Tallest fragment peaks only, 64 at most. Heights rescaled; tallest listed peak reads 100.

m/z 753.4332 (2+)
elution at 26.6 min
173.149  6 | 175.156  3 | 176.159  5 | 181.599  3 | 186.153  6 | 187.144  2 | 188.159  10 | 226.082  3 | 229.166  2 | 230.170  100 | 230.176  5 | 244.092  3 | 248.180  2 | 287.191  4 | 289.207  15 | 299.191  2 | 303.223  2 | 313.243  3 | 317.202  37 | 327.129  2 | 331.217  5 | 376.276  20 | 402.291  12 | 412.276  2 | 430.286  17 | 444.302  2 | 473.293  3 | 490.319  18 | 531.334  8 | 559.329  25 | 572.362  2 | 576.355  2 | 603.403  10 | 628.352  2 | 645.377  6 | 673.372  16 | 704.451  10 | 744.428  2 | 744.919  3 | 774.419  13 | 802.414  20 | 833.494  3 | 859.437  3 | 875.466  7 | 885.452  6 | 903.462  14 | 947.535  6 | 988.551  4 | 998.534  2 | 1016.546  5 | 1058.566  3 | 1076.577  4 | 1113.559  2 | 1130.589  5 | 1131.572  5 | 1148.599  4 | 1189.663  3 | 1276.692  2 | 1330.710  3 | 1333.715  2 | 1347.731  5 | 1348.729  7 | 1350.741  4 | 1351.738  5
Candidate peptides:
  (tmt)-SLENETLNK(tmt): very high
Mods: a TMT 6/10/11-plex tag on the N-terminus and a TMT 6/10/11-plex tag on K9
Chemical formula: C59[13C]8H114N14[15N]2O22
Theoretical neutral mass: 1504.8503 Da
Error: +1.0 ppm
Matched intensity: 79%
Backbone bonds with an ion: 8 of 8
Protein match: Eukaryotic translation initiation factor 4B (Eif4b, Q5RKG9)
Species: Rattus norvegicus
Neutral mass: 1504.852 Da
Residues whose order the peaks leave open: none
Interpreted peaks: 226.082: int(EN-H2O); 230.170: intact tag; 244.092: int(EN); 289.207: a1; 317.202: b1; 376.276: y1; 402.291: a2; 412.276: b2-H2O; 430.286: b2; 473.293: y2-NH3; 490.319: y2; 531.334: a3; 559.329: b3; 603.403: y3; 645.377: a4; 673.372: b4; 704.451: y4; 744.428: precursor-H2O^2+; 744.919: precursor-NH3^2+; 774.419: a5; 802.414: b5; 833.494: y5; 875.466: a6; 885.452: b6-H2O; 903.462: b6; 947.535: y6; 988.551: a7; 998.534: b7-H2O; 1016.546: b7; 1058.566: y7-H2O; 1076.577: y7; 1113.559: b8-NH3; 1130.589: b8; 1189.663: y8

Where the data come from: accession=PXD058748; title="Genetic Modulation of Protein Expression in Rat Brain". The sample comes from Rattus norvegicus. Recorded for this sample: material: whole brain. Protease used: trypsin. The instrument was Orbitrap Fusion, and the fragmentation method was HCD.